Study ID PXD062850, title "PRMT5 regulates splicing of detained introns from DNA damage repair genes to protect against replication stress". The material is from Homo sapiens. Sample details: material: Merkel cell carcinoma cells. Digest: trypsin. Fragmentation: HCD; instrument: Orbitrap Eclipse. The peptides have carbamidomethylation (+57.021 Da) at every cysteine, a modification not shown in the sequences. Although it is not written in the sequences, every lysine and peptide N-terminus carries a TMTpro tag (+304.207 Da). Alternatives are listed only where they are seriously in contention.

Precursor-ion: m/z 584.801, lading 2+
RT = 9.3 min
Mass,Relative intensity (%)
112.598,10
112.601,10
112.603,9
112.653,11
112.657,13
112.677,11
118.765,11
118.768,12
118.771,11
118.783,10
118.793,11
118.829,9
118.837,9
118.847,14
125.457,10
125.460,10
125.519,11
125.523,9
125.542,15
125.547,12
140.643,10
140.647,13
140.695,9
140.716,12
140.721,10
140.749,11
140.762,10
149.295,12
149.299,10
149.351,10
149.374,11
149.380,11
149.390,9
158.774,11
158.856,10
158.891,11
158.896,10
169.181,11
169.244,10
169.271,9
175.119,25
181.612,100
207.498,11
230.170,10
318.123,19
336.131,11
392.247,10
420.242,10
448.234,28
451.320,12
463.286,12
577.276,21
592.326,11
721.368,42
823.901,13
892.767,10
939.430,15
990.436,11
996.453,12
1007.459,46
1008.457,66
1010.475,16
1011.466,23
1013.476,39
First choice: SAEEICR
Reliability: good
Modifications: only the fixed ones | Monoisotopic mass: 1167.5879 Da | Explained intensity: 17% | Bond coverage: 5 of 6 | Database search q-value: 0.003 | Neutral mass: 1167.587 Da | Residues whose order the peaks leave open: I5-C6
Fragment assignments: 175.119: y1+ +R, 448.234: y3+ +IC, 577.276: y4+ +E, 392.247: b1+ +S, 463.286: b2+ +A, 592.326: b3+ +E, 721.368: b4+ +E, 318.123: y2-NH3+